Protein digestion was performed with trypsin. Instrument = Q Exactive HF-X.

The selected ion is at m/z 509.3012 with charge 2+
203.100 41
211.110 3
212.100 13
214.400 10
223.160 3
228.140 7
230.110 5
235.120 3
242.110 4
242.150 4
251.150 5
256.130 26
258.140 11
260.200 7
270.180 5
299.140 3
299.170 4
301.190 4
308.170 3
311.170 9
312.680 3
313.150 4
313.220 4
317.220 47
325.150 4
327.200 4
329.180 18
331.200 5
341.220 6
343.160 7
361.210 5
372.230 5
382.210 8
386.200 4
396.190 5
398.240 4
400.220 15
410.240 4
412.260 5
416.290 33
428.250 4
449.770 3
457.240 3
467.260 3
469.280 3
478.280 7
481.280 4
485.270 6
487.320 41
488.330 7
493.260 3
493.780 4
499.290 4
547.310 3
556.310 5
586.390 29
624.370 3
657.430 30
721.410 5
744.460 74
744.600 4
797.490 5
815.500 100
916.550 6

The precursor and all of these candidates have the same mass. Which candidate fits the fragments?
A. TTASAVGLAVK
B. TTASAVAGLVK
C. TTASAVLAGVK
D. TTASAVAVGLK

Answer: D (TTASAVAVGLK). The b and y ion matches total 8 for A, 8 for B, 7 for C and 10 for D.

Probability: 99%
Annotated peaks: y2 +LK 260.200, y3 +G 317.220, y4 +V 416.290, y5 +A 487.320, y6 +V 586.390, y7 +A 657.430, y8 +S 744.460, y9 +A 815.500, y10 +T 916.550, b2 +TT 203.100, y9-H2O 797.490, y10-H2O++ 449.770, b3-H2O 256.130, b4-H2O 343.160, internal-AVA 242.150, internal-VAV 270.180, internal-ASAV 329.180, internal-AVAV 341.220